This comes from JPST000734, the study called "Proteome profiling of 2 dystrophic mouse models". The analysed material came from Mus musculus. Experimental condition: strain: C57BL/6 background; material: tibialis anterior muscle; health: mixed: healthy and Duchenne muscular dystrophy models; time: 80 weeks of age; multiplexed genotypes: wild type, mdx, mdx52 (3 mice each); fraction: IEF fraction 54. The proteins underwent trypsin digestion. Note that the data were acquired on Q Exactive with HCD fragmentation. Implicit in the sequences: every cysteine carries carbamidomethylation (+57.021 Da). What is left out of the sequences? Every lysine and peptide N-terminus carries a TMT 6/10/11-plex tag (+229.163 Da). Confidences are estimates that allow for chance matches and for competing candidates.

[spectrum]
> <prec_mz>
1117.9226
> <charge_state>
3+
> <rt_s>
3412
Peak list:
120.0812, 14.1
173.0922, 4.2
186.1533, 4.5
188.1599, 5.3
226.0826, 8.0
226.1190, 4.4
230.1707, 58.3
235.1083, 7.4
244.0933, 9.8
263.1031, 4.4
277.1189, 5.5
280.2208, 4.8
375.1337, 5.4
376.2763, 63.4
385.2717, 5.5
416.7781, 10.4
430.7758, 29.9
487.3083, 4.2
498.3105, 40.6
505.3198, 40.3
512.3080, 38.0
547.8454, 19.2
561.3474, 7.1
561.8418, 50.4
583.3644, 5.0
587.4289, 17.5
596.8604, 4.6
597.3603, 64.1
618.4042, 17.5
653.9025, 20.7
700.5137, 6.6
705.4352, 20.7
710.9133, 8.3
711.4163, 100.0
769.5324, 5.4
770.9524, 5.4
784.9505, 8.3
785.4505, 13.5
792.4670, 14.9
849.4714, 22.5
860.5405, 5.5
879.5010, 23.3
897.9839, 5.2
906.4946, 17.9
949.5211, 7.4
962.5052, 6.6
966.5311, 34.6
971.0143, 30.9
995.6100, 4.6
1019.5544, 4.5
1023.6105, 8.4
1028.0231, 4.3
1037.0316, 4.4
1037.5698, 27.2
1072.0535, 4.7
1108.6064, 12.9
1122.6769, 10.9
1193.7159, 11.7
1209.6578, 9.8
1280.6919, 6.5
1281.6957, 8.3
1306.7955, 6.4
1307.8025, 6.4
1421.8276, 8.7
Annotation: 376.2763 y(1) +K, 505.3198 y(2) +E, 618.4042 y(3) +L, 705.4352 y(4) +S, 792.4670 y(5) +S, 879.5010 y(6) +S, 966.5311 y(7) +S, 1037.5698 y(8) +A, 1108.6064 y(9) +A, 1209.6578 y(10) +T, 1280.6919 y(11) +A, 587.4289 b(1) +K, 700.5137 b(2) +L, 860.5405 b(3) +C, 430.7758 b(3) 2+, 1023.6105 b(4) +Y, 512.3080 b(4) 2+, 1122.6769 b(5) +V, 561.8418 b(5) 2+, 1193.7159 b(6) +A, 597.3603 b(6) 2+, 1306.7955 b(7) +L, 653.9025 b(7) 2+, 1421.8276 b(8) +D, 711.4163 b(8) 2+, 784.9505 b(9) 2+ +F, 849.4714 b(10) 2+ +E, 906.4946 b(11) 2+ +N, 971.0143 b(12) 2+ +E, 1072.0535 b(14) 2+ +MA, 487.3083 y(2)-H2O, 1019.5544 y(8)-H2O, 897.9839 b(11)-NH3 2+, 962.5052 b(12)-NH3 2+, 1028.0231 b(13)-NH3 2+, 995.6100 a(4), 173.0922 internal AT, 226.0826 internal EN-H2O, 235.1083 internal DF-CO, 244.0933 internal EN, 263.1031 internal DF, 277.1189 internal FE, 375.1337 internal NEM, 120.0812 Imm-F, 230.1707 intact tag, 785.4505 b(9) 2+ iso1, 1281.6957 y(11) iso1, 1307.8025 b(7) iso1
Hits: {"KLCYVALDFENEMATAASSSSLEK": 0.99}
Modifications: only the fixed ones
Calculated monoisotopic mass: 3350.7347 Da
Mass error: +3.4 ppm
Bond coverage: 23 of 23
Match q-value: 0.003
Observed mass: 3350.746 Da